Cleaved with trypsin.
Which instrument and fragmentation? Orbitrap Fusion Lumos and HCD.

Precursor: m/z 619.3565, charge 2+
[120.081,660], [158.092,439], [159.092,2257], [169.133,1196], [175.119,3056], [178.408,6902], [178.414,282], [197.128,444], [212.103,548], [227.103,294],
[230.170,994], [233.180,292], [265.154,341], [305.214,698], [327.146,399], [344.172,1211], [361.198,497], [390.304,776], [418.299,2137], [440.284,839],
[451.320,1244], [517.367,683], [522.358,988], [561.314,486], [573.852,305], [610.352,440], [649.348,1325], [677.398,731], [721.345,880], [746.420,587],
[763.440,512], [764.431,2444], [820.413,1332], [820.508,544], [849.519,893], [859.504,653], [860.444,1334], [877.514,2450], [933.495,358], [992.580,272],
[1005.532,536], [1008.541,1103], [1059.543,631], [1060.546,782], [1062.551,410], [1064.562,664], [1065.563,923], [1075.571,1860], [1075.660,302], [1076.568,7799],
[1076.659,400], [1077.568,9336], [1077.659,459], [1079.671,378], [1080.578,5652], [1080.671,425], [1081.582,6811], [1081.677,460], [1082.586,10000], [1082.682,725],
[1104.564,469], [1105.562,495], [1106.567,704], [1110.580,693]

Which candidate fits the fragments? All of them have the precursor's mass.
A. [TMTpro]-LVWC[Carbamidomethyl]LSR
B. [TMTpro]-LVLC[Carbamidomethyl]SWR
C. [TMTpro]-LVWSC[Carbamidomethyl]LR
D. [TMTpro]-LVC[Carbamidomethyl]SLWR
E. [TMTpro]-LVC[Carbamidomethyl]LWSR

D, sequence [TMTpro]-LVC[Carbamidomethyl]SLWR.

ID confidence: 0.99
Fragment ions: y1-NH3 (158.092), imm W (159.092), y1 (175.119), tag ion (305.214), y2-NH3 (344.172), y2 (361.198), a1 (390.304), b1 (418.299), b2 (517.367), y4 (561.314), precursor-H2O²⁺ (610.352), b3 (677.398), y5 (721.345), b4-H2O (746.420), b4 (764.431), y6 (820.413), a5 (849.519), b5-H2O (859.504), b5 (877.514)